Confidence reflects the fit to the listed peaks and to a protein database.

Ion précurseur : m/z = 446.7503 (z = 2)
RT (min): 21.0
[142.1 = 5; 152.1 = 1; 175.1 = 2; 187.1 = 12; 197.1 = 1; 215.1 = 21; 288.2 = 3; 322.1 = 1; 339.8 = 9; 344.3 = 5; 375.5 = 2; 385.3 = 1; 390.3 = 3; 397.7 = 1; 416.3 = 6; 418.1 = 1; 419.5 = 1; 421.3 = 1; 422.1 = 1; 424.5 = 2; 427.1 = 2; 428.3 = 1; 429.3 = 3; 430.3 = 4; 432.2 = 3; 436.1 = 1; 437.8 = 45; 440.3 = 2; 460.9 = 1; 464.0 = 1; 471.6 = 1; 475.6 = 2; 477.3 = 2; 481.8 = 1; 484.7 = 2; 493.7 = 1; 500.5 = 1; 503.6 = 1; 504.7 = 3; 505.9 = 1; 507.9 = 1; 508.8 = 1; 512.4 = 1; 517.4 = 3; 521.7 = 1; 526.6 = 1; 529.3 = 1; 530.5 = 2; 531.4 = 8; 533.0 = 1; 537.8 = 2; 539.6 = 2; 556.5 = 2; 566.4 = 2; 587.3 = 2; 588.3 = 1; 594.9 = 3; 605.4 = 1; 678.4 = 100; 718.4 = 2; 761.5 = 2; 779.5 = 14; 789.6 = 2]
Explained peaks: 175.1 = y1; 187.1 = a2; 215.1 = b2; 288.2 = y2; 339.8 = y5(2+); 344.3 = b3-18; 390.3 = y6(2+); 416.3 = y3; 437.8 = parent-18(2+); 477.3 = b4; 531.4 = y4; 587.3 = b5-18; 678.4 = y5; 779.5 = y6
Best hit: ITFDQLR
Estimated probability: 0.99
Modified residues: none; Calculated mass: 891.4814 Da; Error: +5.2 ppm; Bonds covered: 6 of 6; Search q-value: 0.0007; Protein match: Large ribosomal subunit protein uL11 (rplK, Q4A9M8); Residues: 97-103; Organism: Mesomycoplasma hyopneumoniae; Neutral mass: 891.486 Da; Order not fixed by the main ion series: none

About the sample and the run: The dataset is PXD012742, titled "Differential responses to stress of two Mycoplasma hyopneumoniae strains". The study's record names Mesomycoplasma hyopneumoniae J and Mesomycoplasma hyopneumoniae 7448. Conditions of this sample: strain: 7448; treatment: control (no stress). The proteins had been digested by trypsin. Fragmentation was carried out by CID, with LTQ Orbitrap Elite as the instrument. Expect fragment mass errors of up to 0.5 m/z.